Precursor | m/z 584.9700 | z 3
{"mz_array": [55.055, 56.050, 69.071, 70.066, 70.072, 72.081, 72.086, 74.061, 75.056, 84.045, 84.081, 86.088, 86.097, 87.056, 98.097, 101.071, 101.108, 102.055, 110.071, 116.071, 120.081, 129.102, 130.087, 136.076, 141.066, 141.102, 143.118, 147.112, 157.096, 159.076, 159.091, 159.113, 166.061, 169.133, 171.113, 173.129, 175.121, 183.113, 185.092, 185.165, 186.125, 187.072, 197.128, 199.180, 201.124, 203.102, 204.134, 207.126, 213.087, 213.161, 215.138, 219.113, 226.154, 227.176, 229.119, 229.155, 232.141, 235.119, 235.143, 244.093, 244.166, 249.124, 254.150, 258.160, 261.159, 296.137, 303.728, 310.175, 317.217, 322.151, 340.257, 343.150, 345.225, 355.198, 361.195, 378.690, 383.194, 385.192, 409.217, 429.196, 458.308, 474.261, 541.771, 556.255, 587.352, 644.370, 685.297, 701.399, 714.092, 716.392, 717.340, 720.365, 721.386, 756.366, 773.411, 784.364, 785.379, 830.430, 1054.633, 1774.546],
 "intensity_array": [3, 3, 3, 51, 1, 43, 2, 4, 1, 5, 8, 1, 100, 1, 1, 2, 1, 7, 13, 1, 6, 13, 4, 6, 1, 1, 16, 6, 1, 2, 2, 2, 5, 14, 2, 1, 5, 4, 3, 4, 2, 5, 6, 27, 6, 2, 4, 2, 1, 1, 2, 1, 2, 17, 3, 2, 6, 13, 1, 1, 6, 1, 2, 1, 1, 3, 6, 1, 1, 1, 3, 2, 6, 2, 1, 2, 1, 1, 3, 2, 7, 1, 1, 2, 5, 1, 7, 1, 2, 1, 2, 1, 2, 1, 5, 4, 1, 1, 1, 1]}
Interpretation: TGHIM(ox)EVPVGEELIGR - very strong
PTMs: oxidation on M5; Calculated mass: 1751.8876 Da
Fragment matches: y1 175.12; y2 232.14; y3 345.23; y4 458.31; y5 587.35; y6 716.39; y7 773.41; b2 159.08; b3 296.14; b4 409.22; b5 556.26; b6 685.30; b6++ 343.15; b7 784.36; b2-H2O 141.07; b7-CH4SO 720.37; a1 74.06; a7 756.37; internal VG-CO 129.10; internal IG-CO 143.12; internal VG 157.10; internal VP-CO 169.13; internal IG 171.11; internal GE 187.07; internal VP 197.13; internal LI-CO 199.18; internal EV-CO 201.12; internal LI 227.18; internal EV 229.12; internal PVG 254.15; internal PVGE 383.19; internal GEEL 429.20; imm P 70.07; imm V 72.08; imm E-H2O 84.05; imm L/I 86.10; imm E 102.06; imm H 110.07

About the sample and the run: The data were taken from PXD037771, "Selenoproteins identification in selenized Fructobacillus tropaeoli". The sample was obtained from Fructobacillus tropaeoli. Sample details: strain: CRL 2034; material: cell-free extract; medium: MRSf; time: 24 h growth; extract: size-exclusion chromatography selenium peak fraction, trypsin digest. Cleaved with trypsin. Fragmentation was carried out by HCD, with Q Exactive HF as the instrument.